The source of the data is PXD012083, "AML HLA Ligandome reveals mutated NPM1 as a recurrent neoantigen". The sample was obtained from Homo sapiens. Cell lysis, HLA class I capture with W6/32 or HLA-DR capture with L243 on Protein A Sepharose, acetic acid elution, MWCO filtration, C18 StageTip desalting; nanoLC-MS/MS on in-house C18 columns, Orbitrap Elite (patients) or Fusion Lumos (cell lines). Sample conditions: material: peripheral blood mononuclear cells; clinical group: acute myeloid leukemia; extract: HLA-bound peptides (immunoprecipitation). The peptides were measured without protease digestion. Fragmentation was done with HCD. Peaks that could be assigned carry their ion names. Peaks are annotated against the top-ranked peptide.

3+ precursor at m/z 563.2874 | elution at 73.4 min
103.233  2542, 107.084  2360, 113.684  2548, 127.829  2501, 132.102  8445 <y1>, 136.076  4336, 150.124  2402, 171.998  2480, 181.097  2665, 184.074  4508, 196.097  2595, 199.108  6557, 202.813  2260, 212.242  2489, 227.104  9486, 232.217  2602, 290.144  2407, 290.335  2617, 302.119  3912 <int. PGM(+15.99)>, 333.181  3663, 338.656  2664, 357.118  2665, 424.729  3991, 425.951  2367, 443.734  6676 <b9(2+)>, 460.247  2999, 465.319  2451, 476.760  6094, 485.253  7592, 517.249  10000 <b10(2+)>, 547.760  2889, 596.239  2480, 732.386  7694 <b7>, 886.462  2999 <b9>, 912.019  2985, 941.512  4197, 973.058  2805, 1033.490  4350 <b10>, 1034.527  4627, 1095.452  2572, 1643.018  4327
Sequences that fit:
1. GFKRGADPGM(+15.99)PEPTVL, probable, 90%
Modified residues: oxidation on M10
Formula: C74H118N20O23S
Theoretical neutral mass: 1686.8399 Da
Share of listed intensity explained: 27%
Bonds covered: 4 of 15
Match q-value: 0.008
From protein: Mitochondrial import receptor subunit TOM7 homolog (TOMM7, Q9P0U1)
Taxon: Homo sapiens
Precursor neutral mass: 1686.840 Da
Order taken from the database: G1-D7, P8-G9, P11-V15